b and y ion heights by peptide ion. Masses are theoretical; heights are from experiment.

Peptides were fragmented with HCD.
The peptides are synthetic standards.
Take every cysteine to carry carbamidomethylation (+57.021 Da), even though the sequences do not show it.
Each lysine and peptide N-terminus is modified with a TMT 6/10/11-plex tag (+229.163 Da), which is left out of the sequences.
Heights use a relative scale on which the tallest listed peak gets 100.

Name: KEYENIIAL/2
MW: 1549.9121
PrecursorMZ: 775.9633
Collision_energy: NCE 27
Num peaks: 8
203.139 2 y2
316.223 2 y3
504.792 3 b4^2
561.813 15 b5^2
618.355 70 b6^2
674.897 100 b7^2
710.416 62 b8^2
1235.704 2 b6

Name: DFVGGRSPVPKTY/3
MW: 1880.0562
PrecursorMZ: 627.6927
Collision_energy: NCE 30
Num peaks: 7
345.197 50 b1
431.243 100 b6^2
474.759 50 b7^2
572.819 25 b9^2
591.334 25 b3
737.440 100 y4
768.940 50 y12^2

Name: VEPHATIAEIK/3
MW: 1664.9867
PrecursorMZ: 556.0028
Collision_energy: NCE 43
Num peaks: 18
329.239 27 b1
346.700 100 b4^2
376.276 70 y1
382.219 26 b5^2
432.742 19 b6^2
458.281 96 b2
489.285 1 b7^2
489.360 32 y2
524.803 3 b8^2
555.334 62 b3
556.337 29 y8^2
618.402 20 y3
689.440 33 y4
692.393 13 b4
763.430 2 b5
802.524 7 y5
903.571 5 y6
974.608 2 y7

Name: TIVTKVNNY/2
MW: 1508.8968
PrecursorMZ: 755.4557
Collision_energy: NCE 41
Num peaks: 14
296.124 2 y2
331.218 95 b1
410.167 1 y3
444.302 100 b2
501.342 29 b5^2
543.370 78 b3
550.876 9 b6^2
607.897 15 b7^2
644.418 41 b4
664.919 12 b8^2
866.493 14 y5
967.541 18 y6
1066.609 12 y7
1179.693 6 y8

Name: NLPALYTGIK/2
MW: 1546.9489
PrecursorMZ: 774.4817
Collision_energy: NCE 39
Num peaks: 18
344.213 100 b1
376.276 38 y1
457.297 57 b2
489.360 7 y2
546.381 20 y3
554.350 5 b3
625.387 16 b4
647.429 25 y4
738.471 15 b5
810.492 20 y5
901.534 5 b6
923.576 8 y6
994.613 4 y7
1002.582 3 b7
1059.604 3 b8
1091.666 28 y8
1172.688 2 b9
1204.750 2 y9